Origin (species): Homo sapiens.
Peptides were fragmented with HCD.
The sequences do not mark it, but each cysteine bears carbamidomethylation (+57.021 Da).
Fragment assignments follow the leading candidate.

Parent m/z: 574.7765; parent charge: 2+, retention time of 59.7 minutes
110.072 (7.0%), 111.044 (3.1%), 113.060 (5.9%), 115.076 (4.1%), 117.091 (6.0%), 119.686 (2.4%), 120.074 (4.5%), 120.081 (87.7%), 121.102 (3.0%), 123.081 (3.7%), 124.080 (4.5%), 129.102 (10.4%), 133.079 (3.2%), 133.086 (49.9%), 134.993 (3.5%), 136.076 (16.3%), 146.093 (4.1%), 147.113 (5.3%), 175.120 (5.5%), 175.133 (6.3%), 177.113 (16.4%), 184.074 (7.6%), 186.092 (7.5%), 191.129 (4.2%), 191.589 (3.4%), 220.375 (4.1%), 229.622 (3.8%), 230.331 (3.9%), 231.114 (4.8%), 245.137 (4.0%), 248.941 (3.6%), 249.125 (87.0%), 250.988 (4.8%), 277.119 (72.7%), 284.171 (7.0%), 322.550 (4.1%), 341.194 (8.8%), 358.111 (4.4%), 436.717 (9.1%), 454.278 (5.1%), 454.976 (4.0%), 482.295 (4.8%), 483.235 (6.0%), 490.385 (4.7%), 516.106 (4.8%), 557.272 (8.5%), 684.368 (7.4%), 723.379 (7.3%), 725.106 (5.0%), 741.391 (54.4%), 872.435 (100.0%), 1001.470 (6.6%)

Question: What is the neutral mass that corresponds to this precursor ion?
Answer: 1147.538 Da. Working: subtract the proton mass 1.00728 from the m/z, then multiply by 2.

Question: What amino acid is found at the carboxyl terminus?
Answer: K, lysine.

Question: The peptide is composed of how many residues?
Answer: It contains 10 residues.

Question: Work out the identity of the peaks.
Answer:
- y1, 147.11
- y2, 284.17
- y3, 341.19
- y4, 454.28
- y6, 684.37
- y7, 741.39
- y8, 872.44
- y8(2+), 436.72
- y9, 1001.47
- b2, 277.12
- y1-H2O, 129.10
- y7-H2O, 723.38
- a2, 249.13
- immonium H, 110.07
- immonium F, 120.08

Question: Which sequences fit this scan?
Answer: FEMGTELGHK (99%)

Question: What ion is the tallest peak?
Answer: m/z: 872.435 | Ion: y8 | Description: the last 8 residues (MGTELGHK), charge 1+

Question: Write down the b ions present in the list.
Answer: b2.